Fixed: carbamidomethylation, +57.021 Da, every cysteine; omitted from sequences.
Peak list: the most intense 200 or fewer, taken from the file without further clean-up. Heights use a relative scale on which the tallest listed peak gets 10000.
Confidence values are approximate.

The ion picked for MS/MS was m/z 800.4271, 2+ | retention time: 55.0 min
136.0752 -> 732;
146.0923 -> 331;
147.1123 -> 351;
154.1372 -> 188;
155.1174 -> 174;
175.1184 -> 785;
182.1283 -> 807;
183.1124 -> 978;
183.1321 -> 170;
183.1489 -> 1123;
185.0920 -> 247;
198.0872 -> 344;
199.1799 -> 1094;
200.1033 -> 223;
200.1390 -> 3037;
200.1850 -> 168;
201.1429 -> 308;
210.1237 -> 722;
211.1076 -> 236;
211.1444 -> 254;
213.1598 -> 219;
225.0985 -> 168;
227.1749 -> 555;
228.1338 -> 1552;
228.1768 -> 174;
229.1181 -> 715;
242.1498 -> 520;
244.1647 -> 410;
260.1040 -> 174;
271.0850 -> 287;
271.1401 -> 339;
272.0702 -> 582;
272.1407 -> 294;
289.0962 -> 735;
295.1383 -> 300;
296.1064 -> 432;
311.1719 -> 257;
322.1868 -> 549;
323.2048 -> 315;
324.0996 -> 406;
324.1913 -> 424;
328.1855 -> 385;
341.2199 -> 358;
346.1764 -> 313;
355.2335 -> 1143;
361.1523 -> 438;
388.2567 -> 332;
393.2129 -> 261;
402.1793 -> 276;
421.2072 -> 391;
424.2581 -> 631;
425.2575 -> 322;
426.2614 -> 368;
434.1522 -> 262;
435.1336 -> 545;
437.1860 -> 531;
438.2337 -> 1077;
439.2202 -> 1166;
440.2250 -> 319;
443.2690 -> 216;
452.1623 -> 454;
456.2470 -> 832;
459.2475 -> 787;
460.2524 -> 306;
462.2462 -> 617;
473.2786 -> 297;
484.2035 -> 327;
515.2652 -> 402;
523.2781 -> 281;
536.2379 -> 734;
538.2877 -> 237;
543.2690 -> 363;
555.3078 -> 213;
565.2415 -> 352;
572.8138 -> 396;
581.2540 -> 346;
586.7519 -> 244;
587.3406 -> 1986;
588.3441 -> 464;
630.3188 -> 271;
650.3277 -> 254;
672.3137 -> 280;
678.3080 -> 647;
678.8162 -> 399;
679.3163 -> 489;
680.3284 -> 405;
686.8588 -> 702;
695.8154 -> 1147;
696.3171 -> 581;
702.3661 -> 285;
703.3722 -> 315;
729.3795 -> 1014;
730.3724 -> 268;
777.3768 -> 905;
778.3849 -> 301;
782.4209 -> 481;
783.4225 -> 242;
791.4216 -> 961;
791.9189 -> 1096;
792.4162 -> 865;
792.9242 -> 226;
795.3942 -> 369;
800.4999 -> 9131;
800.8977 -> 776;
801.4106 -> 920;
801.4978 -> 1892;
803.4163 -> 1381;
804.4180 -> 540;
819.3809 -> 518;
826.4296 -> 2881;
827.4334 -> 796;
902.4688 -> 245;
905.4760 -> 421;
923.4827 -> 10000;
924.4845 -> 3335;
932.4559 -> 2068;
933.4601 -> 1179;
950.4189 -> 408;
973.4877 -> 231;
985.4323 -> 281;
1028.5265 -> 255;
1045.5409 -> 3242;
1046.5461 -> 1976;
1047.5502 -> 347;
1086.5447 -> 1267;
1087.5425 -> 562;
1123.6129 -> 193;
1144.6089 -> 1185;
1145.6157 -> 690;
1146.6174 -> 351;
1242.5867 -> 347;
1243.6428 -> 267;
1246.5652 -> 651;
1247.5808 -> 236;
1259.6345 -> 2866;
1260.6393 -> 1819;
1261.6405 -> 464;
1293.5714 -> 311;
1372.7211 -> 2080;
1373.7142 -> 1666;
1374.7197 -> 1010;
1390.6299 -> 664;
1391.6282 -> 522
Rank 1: QVIDVLETDKHFR, 99%
Modifications: none | Molecular formula: C71H114N20O22 | Mass error: -1.3 ppm | Intensity explained: 40% | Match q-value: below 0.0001 | Taxon: Homo sapiens | Order taken from the database: Q1-V2
Matched peaks:
175.1184 → y1
322.1868 → y2
459.2475 → y3
587.3406 → y4
702.3661 → y5
803.4163 → y6
932.4559 → y7
1045.5409 → y8
523.2781 → y8(2+)
1144.6089 → y9
572.8138 → y9(2+)
1259.6345 → y10
630.3188 → y10(2+)
1372.7211 → y11
686.8588 → y11(2+)
228.1338 → b2
341.2199 → b3
456.2470 → b4
555.3078 → b5
210.1237 → b2-18
211.1076 → b2-17
323.2048 → b3-18
324.1913 → b3-17
438.2337 → b4-18
439.2202 → b4-17
538.2877 → b5-17
200.1390 → a2
791.4216 → prec-18(2+)
791.9189 → prec-17(2+)
213.1598 → VI internal
229.1181 → ID internal
328.1855 → VID internal
201.1429 → a2+i
440.2250 → b4-17+i
460.2524 → y3+i
588.3441 → y4+i
792.4162 → prec-17(2+)+i
792.9242 → prec-17(2+)+2i
804.4180 → y6+i
933.4601 → y7+i
1046.5461 → y8+i
1047.5502 → y8+2i
1145.6157 → y9+i
1146.6174 → y9+2i
1260.6393 → y10+i
1261.6405 → y10+2i
1373.7142 → y11+i
1374.7197 → y11+2i
Probably co-isolated: LLQCYPPPEDAAVK (2+, m/z 800.90): y1 147.1123, b2 227.1749, b3 355.2335, y4 388.2567, b4 515.2652, y7 729.3795, y8 826.4296, y9 923.4827, y10 1086.5447

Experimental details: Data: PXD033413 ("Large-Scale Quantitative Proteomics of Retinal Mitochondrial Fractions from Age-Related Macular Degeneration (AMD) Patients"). Sampled organism(s): Homo sapiens. Sample conditions: material: retinal pigment epithelium, organelle-enriched fraction; clinical group: no AMD (Minnesota Grading System stage 1). enzyme=trypsin. Instrument | Orbitrap Fusion Lumos.